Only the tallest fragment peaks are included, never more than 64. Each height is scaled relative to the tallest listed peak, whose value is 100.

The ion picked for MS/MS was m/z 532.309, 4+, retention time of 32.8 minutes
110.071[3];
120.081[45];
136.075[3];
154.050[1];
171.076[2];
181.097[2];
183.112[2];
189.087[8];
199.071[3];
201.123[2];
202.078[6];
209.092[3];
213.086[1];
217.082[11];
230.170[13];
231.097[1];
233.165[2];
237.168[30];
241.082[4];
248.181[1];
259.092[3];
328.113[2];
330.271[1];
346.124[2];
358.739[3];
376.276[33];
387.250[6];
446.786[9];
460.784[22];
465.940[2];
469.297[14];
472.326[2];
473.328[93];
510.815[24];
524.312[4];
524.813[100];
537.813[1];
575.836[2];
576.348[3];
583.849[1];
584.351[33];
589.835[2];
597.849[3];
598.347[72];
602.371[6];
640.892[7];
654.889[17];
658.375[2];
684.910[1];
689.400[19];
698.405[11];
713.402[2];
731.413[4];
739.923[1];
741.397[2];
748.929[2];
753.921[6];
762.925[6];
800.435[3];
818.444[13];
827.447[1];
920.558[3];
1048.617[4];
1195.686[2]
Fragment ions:
y1 +K[+229.1629]: 376.28
y2 +P: 473.33
y2^2: 237.17
y3 +E: 602.37
y4 +E: 731.41
y5 +S: 818.44
b2^2 +[+229.1629]-K[+229.1629]E: 358.74
b3^2 +G: 387.25
b4 +F: 920.56
b4^2: 460.78
b5 +Q: 1048.62
b5^2: 524.81
b6 +F: 1195.69
b6^2: 598.35
b7^2 +I: 654.89
b8^2 +S: 698.41
b9^2 +E: 762.93
b10^2 +E: 827.45
y4-H2O: 713.40
y5-H2O: 800.44
b6-NH3^2: 589.84
b8-H2O^2: 689.40
b9-H2O^2: 753.92
int(IS-H2O): 183.11
int(SE-CO): 189.09
int(SE-H2O): 199.07
int(IS): 201.12
int(SE): 217.08
int(EE-CO): 231.10
int(EE-H2O): 241.08
int(EE): 259.09
int(SEE-H2O): 328.11
int(SEE): 346.12
imm(F): 120.08
tag ion: 230.17
Candidates, best first:
* [+229.1629]-K[+229.1629]EGFQFISEEPK[+229.1629] (0.99)
Formula: C90[13C]12H159N18[15N]3O27; Calculated mass: 2125.2028 Da; Matched intensity: 80%; Backbone bonds with an ion: 10 of 11; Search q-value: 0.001; Neutral mass: 2125.207 Da; Stretches of unproven order: K1-E2

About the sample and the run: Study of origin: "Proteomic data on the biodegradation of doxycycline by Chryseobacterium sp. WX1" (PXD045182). Species: Chryseobacterium sp. P567. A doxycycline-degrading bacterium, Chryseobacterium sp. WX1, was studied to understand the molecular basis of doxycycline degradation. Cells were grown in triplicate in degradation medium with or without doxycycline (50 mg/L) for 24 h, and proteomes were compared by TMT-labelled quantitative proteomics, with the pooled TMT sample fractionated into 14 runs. Sample details: strain: WX1; material: cells; time: 24 h; medium: doxycycline degradation medium. Protease: trypsin. Measured on Orbitrap Exploris 480 (HCD).